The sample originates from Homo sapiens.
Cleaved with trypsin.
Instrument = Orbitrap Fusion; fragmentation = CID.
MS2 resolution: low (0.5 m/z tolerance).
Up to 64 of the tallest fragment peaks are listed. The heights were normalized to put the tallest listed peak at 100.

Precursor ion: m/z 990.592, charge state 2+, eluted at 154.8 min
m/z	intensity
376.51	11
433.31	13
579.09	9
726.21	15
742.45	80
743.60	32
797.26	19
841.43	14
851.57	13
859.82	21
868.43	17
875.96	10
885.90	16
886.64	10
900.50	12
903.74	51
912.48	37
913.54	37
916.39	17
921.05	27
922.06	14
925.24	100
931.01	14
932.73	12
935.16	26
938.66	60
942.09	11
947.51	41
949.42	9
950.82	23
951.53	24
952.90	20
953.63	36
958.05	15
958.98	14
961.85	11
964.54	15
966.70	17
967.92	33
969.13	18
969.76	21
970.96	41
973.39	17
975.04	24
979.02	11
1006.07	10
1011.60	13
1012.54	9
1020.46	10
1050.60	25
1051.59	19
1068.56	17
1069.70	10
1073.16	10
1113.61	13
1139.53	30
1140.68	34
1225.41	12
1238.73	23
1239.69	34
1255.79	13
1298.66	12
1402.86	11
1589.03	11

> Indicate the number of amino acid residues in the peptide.
Length: 14 residues.

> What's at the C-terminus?
That is lysine (K).

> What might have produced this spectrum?
* (tmt)-YWFAATVAVPLVGK(tmt) (prob. 99%)

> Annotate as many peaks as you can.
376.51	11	none
433.31	13	y2
579.09	9	b2
726.21	15	b3
742.45	80	y5
743.60	32	y5 isotope
797.26	19	b4
841.43	14	y6
851.57	13	none
859.82	21	none
868.43	17	b5
875.96	10	none
885.90	16	none
886.64	10	none
900.50	12	none
903.74	51	none
912.48	37	y7
913.54	37	none
916.39	17	none
921.05	27	none
922.06	14	none
925.24	100	none
931.01	14	none
932.73	12	none
935.16	26	none
938.66	60	none
942.09	11	none
947.51	41	none
949.42	9	none
950.82	23	none
951.53	24	b6-H2O
952.90	20	none
953.63	36	none
958.05	15	none
958.98	14	none
961.85	11	none
964.54	15	none
966.70	17	none
967.92	33	none
969.13	18	none
969.76	21	none
970.96	41	none
973.39	17	none
975.04	24	none
979.02	11	none
1006.07	10	none
1011.60	13	y8
1012.54	9	y8 isotope
1020.46	10	none
1050.60	25	b7-H2O
1051.59	19	b7-H2O isotope
1068.56	17	b7
1069.70	10	b7 isotope
1073.16	10	none
1113.61	13	none
1139.53	30	b8
1140.68	34	none
1225.41	12	none
1238.73	23	b9
1239.69	34	none
1255.79	13	none
1298.66	12	none
1402.86	11	none
1589.03	11	none

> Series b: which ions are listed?
b2, b3, b4, b5, b7, b8 and b9.